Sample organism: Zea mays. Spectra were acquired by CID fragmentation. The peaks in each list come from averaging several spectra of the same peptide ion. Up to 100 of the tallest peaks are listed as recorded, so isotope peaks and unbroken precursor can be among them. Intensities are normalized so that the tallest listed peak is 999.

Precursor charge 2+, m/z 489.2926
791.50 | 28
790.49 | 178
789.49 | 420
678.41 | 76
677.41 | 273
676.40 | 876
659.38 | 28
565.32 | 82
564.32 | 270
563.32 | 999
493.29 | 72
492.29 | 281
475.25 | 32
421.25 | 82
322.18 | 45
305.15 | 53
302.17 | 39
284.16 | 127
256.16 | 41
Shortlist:
1. STLIAAVFR	0.99
Calculated monoisotopic mass: 976.5706 Da
Intensity explained: 100%
Residues whose order the peaks leave open: S1-T2, F8-R9
Peak identities: internal-IAA (256.16); b3-H2O (284.16); b3 (302.17); y2-NH3 (305.15); y2 (322.18); y3 (421.25); y4-NH3 (475.25); y4 (492.29); y4 iso1 (493.29); y5 (563.32); y5 iso1 (564.32); y5 iso2 (565.32); y6-NH3 (659.38); y6 (676.40); y6 iso1 (677.41); y6 iso2 (678.41); y7 (789.49); y7 iso1 (790.49); y7 iso2 (791.50)